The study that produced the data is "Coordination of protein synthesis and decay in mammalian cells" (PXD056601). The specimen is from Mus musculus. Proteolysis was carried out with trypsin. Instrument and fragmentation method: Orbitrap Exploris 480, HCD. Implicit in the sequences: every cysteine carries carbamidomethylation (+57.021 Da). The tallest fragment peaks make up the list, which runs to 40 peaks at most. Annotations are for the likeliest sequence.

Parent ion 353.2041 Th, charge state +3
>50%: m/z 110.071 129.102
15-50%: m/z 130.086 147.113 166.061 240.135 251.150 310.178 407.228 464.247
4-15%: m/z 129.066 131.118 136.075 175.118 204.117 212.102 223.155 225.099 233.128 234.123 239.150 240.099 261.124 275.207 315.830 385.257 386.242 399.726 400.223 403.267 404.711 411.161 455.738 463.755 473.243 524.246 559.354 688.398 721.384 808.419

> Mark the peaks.
129.102	y1-H2O
130.086	y1-NH3
147.113	y1
275.207	y2
385.257	y3-H2O
386.242	y3-NH3
399.726	y7-H2O++
400.223	y7-NH3++
403.267	y3
463.755	y8-H2O++
464.247	y8-NH3++
559.354	y5
688.398	y6

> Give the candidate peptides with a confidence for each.
LQQEGVQKK, 99%
Probable co-eluting peptide: IHSGEKPYK, 3+, precursor 353.52. Ions: b2 251.150, y2 310.178, y3 407.228, b5 524.246, y6 721.384, y7 808.419